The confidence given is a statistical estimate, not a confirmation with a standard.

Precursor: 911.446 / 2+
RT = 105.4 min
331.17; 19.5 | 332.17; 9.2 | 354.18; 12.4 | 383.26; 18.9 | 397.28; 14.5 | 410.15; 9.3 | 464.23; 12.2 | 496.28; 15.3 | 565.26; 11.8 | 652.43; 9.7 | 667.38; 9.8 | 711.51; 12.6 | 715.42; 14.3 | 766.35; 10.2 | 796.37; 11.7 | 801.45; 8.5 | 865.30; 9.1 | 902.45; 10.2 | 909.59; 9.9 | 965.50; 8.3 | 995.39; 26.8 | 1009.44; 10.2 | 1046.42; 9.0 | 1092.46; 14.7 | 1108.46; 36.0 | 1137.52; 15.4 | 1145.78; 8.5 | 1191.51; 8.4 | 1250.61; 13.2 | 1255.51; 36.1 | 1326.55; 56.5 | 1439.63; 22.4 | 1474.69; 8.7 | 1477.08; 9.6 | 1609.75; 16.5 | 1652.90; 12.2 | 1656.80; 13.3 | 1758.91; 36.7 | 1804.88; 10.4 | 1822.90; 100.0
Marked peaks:
331.17  y2-H2O
397.28  internal LGIL
565.26  y4
796.37  y14-H2O++
902.45  prec-H2O++
995.39  y8
1191.51  y10-CH4SO
1255.51  y10
1326.55  y11
1439.63  y12
Suggested sequence: VLGILAM[+15.9949]IDEGETDW[+15.9949]K
Confidence: possible, 40%
Competing matches: none

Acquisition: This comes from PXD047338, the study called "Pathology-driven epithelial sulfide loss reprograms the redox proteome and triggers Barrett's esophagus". Biological source: Homo sapiens. Experimental condition: material: esophageal biopsy. Proteins were proteolysed with trypsin. The instrument used was timsTOF Pro 2.